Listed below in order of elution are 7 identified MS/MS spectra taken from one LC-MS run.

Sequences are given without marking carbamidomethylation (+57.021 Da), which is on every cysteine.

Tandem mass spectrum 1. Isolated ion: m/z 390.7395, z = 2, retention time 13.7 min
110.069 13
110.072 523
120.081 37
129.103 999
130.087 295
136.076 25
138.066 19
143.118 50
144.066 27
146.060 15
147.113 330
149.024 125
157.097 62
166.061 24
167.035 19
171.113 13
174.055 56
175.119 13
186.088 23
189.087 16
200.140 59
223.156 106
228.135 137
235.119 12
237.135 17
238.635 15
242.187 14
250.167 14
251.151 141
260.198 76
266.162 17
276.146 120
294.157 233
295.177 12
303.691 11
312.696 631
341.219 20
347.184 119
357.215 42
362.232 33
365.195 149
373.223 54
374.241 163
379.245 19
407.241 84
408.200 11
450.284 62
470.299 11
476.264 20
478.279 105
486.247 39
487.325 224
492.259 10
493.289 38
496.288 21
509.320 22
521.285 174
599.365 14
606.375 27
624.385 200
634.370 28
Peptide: GVHINIK 0.99
Calculated monoisotopic mass: 779.4654 Da
Precursor error: -1.2 ppm
Fragment annotation: 110.072 [imm H]; 129.103 [a2]; 130.087 [y1-NH3]; 147.113 [y1]; 157.097 [b2]; 200.140 [internal IN-CO]; 223.156 [internal HI-CO]; 228.135 [internal IN]; 237.135 [internal VH]; 242.187 [y2-H2O]; 251.151 [internal HI]; 260.198 [y2]; 266.162 [a3]; 276.146 [b3-H2O]; 294.157 [b3]; 312.696 [y5(2+)]; 341.219 [internal INI]; 357.215 [y3-NH3]; 362.232 [y6(2+)]; 365.195 [internal HIN]; 374.241 [y3]; 379.245 [a4]; 407.241 [b4]; 470.299 [y4-NH3]; 478.279 [internal HINI]; 487.325 [y4]; 493.289 [a5]; 521.285 [b5]; 606.375 [a6]; 624.385 [y5]; 634.370 [b6]

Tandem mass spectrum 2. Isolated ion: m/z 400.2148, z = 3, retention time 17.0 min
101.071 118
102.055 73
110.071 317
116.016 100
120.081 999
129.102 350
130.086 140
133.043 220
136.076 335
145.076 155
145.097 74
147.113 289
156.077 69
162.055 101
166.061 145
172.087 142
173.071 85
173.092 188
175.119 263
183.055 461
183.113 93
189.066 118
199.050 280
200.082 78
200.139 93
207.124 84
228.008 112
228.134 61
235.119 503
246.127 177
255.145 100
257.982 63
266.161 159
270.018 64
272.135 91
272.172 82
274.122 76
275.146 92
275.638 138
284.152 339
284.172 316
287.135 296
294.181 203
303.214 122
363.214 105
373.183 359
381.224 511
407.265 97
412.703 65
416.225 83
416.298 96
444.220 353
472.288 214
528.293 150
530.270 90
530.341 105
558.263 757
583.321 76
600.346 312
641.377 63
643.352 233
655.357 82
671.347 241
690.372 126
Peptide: RDTANLFPHK 0.99
Calculated monoisotopic mass: 1197.6255 Da
Precursor error: -2.4 ppm
Fragment annotation: 110.071 [imm H]; 120.081 [imm F]; 129.102 [y1-H2O]; 130.086 [y1-NH3]; 147.113 [y1]; 266.161 [y2-H2O]; 272.135 [b2]; 284.172 [y2]; 287.135 [internal TAN]; 363.214 [y3-H2O]; 373.183 [b3]; 381.224 [y3]; 416.225 [a4]; 444.220 [b4]; 528.293 [y4]; 530.270 [a5]; 558.263 [b5]; 641.377 [y5]; 643.352 [a6]; 671.347 [b6]

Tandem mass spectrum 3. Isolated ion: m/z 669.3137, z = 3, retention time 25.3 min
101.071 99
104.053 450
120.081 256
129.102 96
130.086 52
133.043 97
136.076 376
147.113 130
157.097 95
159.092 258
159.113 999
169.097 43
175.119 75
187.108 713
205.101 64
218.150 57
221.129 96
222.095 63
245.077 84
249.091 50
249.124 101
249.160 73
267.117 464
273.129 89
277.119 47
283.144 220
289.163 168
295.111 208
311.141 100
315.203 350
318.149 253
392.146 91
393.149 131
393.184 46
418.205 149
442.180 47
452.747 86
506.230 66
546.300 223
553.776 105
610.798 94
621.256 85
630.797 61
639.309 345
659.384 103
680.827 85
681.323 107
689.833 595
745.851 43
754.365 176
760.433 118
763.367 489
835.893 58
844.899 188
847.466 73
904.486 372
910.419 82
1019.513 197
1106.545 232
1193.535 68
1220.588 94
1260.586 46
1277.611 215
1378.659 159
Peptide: SVMYFTGNSDGSTIKENR 0.99
Calculated monoisotopic mass: 2004.9211 Da
Precursor error: -0.9 ppm
Fragment annotation: 104.053 [imm M]; 120.081 [imm F]; 136.076 [imm Y]; 159.113 [a2]; 169.097 [b2-H2O]; 175.119 [y1]; 187.108 [b2]; 221.129 [internal FT-CO]; 249.124 [internal FT]; 267.117 [internal MY-CO]; 283.144 [internal YF-CO]; 289.163 [y2]; 295.111 [internal MY]; 311.141 [internal YF]; 318.149 [b3]; 418.205 [y3]; 442.180 [internal MYF]; 452.747 [y8(2+)]; 546.300 [y4]; 553.776 [y10(2+)]; 610.798 [y11(2+)]; 630.797 [y12-NH3(2+)]; 639.309 [y12(2+)]; 659.384 [y5]; 680.827 [y13-H2O(2+)]; 681.323 [y13-NH3(2+)]; 689.833 [y13(2+)]; 754.365 [y14-H2O(2+)]; 760.433 [y6]; 763.367 [y14(2+)]; 835.893 [y15-H2O(2+)]; 844.899 [y15(2+)]; 847.466 [y7]; 904.486 [y8]; 910.419 [y16(2+)]; 1019.513 [y9]; 1106.545 [y10]; 1220.588 [y11]; 1260.586 [y12-NH3]; 1277.611 [y12]; 1378.659 [y13]

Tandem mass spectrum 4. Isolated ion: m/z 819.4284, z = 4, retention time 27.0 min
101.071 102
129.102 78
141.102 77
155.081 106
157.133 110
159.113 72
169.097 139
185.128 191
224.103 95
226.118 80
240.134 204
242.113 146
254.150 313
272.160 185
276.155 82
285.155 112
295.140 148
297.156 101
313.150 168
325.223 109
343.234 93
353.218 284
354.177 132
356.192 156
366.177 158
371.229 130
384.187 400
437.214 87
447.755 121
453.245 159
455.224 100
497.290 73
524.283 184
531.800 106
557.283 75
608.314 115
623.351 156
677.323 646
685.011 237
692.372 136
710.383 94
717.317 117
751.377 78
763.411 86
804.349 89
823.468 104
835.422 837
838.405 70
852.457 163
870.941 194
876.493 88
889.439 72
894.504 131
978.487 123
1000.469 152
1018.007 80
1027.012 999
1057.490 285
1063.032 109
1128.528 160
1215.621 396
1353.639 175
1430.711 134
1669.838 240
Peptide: LASVPAGGAVAVSAAPGSAAPAAGSAPAAAEEKKDEK 0.90
Calculated monoisotopic mass: 3273.6841 Da
Precursor error: +0.1 ppm
Fragment annotation: 129.102 [y1-H2O]; 141.102 [internal PA-CO]; 155.081 [internal PG]; 157.133 [a2]; 169.097 [internal PA]; 185.128 [b2]; 224.103 [internal PGS-H2O]; 226.118 [internal PAG]; 240.134 [internal AAP]; 242.113 [internal PGS]; 254.150 [b3-H2O]; 272.160 [b3]; 276.155 [y2]; 297.156 [internal AAPG]; 313.150 [internal APGS]; 343.234 [a4]; 353.218 [b4-H2O]; 354.177 [internal PAGGA]; 371.229 [b4]; 384.187 [internal PGSAA]; 453.245 [internal PAGGAV]; 455.224 [internal PAAGSA]; 557.283 [y17(3+)]; 608.314 [y11(2+)]; 685.011 [y22(3+)]; 751.377 [y15(2+)]; 823.468 [b10]; 835.422 [y17(2+)]; 870.941 [y18(2+)]; 876.493 [b11-H2O]; 894.504 [b11]; 978.487 [y21(2+)]; 1018.007 [y22-H2O(2+)]; 1027.012 [y22(2+)]; 1215.621 [y11]; 1430.711 [y14]; 1669.838 [y17]
Probable second peptide in the scan: VGQPGAAGPVSPMCPGR (2+, m/z 819.40): 285.155 [b3]; 717.317 [y6]; 804.349 [y7]; 1000.469 [y9]; 1057.490 [y10]; 1128.528 [y11]; 1353.639 [y14]

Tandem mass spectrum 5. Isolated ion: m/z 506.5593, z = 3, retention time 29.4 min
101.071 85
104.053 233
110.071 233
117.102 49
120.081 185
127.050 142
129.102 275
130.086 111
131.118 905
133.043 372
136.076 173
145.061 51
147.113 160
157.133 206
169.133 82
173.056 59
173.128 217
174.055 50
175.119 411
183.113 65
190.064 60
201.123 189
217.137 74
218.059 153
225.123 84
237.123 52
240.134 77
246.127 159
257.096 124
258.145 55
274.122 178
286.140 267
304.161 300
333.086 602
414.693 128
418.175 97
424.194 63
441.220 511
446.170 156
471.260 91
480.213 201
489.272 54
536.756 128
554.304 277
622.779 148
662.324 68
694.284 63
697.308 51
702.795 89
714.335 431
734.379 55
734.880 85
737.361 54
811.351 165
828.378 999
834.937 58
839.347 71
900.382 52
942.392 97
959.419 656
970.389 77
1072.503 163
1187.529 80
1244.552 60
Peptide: LCGDLMNCLHER 0.99
Calculated monoisotopic mass: 1516.6585 Da
Precursor error: -1.6 ppm
Fragment annotation: 104.053 [imm M]; 110.071 [imm H]; 133.043 [imm C(cam)]; 145.061 [internal GD-CO]; 173.056 [internal GD]; 175.119 [y1]; 190.064 [internal CG-CO]; 218.059 [internal CG]; 246.127 [a2]; 274.122 [b2]; 286.140 [internal GDL]; 304.161 [y2]; 333.086 [internal CGD]; 414.693 [y6(2+)]; 418.175 [a4]; 424.194 [y3-NH3]; 441.220 [y3]; 446.170 [b4]; 480.213 [y7(2+)]; 536.756 [y8(2+)]; 554.304 [y4]; 622.779 [y10(2+)]; 694.284 [y11-NH3(2+)]; 697.308 [y5-NH3]; 702.795 [y11(2+)]; 714.335 [y5]; 811.351 [y6-NH3]; 828.378 [y6]; 942.392 [y7-NH3]; 959.419 [y7]; 1072.503 [y8]; 1187.529 [y9]; 1244.552 [y10]

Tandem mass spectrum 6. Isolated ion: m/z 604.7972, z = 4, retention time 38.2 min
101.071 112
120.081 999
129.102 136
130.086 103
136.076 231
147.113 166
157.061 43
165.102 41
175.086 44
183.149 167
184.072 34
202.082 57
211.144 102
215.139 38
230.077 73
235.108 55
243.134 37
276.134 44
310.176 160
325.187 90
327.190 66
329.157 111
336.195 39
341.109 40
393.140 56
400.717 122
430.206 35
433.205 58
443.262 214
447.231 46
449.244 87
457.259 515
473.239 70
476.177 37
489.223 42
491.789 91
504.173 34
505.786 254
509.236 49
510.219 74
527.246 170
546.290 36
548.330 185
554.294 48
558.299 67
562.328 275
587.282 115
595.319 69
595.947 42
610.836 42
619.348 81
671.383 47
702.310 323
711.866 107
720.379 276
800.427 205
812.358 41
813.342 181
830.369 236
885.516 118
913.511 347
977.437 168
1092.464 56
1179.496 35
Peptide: RGDTKLEIPLNSDFQDNYYK 0.99
Calculated monoisotopic mass: 2415.1707 Da
Precursor error: -4.5 ppm
Fragment annotation: 101.071 [imm Q]; 120.081 [imm F]; 129.102 [y1-H2O]; 130.086 [y1-NH3]; 136.076 [imm Y]; 147.113 [y1]; 183.149 [internal IP-CO]; 184.072 [internal NS-H2O]; 202.082 [internal NS]; 211.144 [internal IP]; 215.139 [internal LE-CO]; 230.077 [internal DN]; 243.134 [internal LE]; 276.134 [internal FQ]; 310.176 [y2]; 325.187 [internal PLN]; 327.190 [b6-H2O(2+)]; 329.157 [b3]; 336.195 [b6(2+)]; 393.140 [internal DNY]; 400.717 [b7(2+)]; 430.206 [b4]; 457.259 [b8(2+)]; 473.239 [y3]; 489.223 [y7(2+)]; 505.786 [b9(2+)]; 527.246 [internal PLNSD]; 558.299 [b5]; 562.328 [b10(2+)]; 587.282 [y4]; 610.836 [b11-NH3(2+)]; 619.348 [b11(2+)]; 671.383 [b6]; 702.310 [y5]; 711.866 [b13-NH3(2+)]; 720.379 [b13(2+)]; 800.427 [b7]; 812.358 [y6-H2O]; 813.342 [y6-NH3]; 830.369 [y6]; 885.516 [a8]; 913.511 [b8]; 977.437 [y7]; 1092.464 [y8]; 1179.496 [y9]

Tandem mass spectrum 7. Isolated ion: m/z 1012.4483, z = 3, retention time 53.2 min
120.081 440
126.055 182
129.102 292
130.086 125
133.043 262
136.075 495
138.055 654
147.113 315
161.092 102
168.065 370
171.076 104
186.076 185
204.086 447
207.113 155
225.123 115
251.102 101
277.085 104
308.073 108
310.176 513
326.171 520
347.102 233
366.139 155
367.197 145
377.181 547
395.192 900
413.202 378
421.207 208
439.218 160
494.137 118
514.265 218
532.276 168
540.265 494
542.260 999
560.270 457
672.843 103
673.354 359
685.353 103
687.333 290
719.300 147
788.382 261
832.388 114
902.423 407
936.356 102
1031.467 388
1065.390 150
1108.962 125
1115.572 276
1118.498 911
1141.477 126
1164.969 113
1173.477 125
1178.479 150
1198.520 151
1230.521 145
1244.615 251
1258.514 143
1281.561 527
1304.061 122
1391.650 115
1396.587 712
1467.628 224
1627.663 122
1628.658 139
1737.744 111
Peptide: QLTSFIEKGQEM[+15.9949]CADYSENTFTEYK 0.99
Calculated monoisotopic mass: 3034.3212 Da
Precursor error: +0.6 ppm
Fragment annotation: 120.081 [imm F]; 129.102 [y1-H2O]; 130.086 [y1-NH3]; 133.043 [imm C(cam)]; 136.075 [imm Y]; 147.113 [y1]; 225.123 [b2-NH3]; 251.102 [internal YS]; 277.085 [internal EM[+15.9949]]; 308.073 [internal M[+15.9949]C]; 310.176 [y2]; 326.171 [b3-NH3]; 347.102 [internal CAD]; 413.202 [b4-NH3]; 421.207 [y3-H2O]; 439.218 [y3]; 494.137 [internal M[+15.9949]CAD]; 540.265 [y4]; 560.270 [b5-NH3]; 673.354 [b6-NH3]; 687.333 [y5]; 788.382 [y6]; 902.423 [y7]; 1031.467 [y8]; 1108.962 [y18(2+)]; 1115.572 [b10-NH3]; 1118.498 [y9]; 1141.477 [y19-CH4SO(2+)]; 1164.969 [y19-NH3(2+)]; 1173.477 [y19(2+)]; 1244.615 [b11-NH3]; 1281.561 [y10]; 1391.650 [b12-NH3]; 1396.587 [y11]; 1467.628 [y12]; 1627.663 [y13]; 1628.658 [y13 M+1]; 1737.744 [b15-NH3]

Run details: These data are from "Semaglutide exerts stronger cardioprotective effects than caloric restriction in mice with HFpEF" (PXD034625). The sample under study is from Mus musculus. Sample details: material: blood plasma. Protease for the digest: trypsin. Fragmentation type: HCD.